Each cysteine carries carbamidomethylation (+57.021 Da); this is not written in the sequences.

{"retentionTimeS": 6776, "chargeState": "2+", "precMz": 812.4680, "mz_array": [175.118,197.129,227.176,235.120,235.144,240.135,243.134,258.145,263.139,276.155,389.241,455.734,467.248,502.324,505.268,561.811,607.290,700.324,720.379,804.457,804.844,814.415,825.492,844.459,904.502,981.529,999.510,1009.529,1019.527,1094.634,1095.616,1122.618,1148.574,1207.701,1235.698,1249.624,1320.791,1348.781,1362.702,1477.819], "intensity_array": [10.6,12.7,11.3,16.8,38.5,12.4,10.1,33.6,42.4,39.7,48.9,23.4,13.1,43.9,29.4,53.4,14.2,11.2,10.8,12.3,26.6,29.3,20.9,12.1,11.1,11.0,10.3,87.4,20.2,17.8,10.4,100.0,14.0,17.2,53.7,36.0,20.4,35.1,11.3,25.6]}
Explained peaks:
1122.618  b10
1009.529  b9
1235.698  b11
561.811  b10^2+
389.241  y3
502.324  y4
276.155  y2
1348.781  b12
258.145  y2-H2O
505.268  b9^2+
1477.819  b13
455.734  b8^2+
1320.791  a12
1207.701  a11
197.129  internal-PV
227.176  internal-II
700.324  b6
981.529  a9
243.134  internal-LE
Likeliest peptide: RVEEEGLPVIILEK, probability 99%
Modifications: none; Share of listed intensity explained: 63%; Cleavages seen: 7 of 13; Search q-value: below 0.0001; Observed mass: 1622.921 Da

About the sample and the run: The sample under study is from Aquifex aeolicus. Sample details: strain: VF5; material: cells; medium: SME mineral medium with thiosulfate under H2/CO2; time: late exponential phase; extract: total protein extract (5% SDS), S-Trap digestion. Digestion of the proteins employed trypsin. Precursors were fragmented using HCD; instrument: Q Exactive.